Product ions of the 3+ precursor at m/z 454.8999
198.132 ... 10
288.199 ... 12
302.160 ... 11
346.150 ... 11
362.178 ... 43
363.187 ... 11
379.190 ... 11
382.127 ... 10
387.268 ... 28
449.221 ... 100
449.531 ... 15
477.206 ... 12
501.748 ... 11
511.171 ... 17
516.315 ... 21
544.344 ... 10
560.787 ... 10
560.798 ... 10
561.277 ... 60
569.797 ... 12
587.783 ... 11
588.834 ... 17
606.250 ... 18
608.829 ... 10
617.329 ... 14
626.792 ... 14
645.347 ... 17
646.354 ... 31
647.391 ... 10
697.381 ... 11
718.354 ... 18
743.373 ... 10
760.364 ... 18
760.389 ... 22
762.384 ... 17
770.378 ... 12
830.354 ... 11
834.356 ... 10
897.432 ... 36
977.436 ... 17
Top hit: (-18.01)-ELQIHDEEVLR [less likely]
Fragment ions: 288.199: y2 | 302.160: b5(2+) | 387.268: y3 | 449.221: y7(2+) | 511.171: internal HDEE | 516.315: y4 | 560.787: y9-H2O(2+) | 561.277: y9-NH3(2+) | 569.797: y9(2+) | 617.329: y10-H2O(2+) | 645.347: y5 | 718.354: b6 | 760.389: y6 | 830.354: b7-NH3 | 897.432: y7

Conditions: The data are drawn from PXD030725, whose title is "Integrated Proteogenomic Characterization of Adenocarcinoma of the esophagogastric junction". Sample source (organism): Homo sapiens. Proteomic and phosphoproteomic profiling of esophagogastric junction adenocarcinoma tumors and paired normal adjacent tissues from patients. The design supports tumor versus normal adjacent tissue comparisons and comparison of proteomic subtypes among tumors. Conditions of this sample: material: esophagogastric junction tissue. Proteolysis was carried out with trypsin. Note that the instrument was autoflex.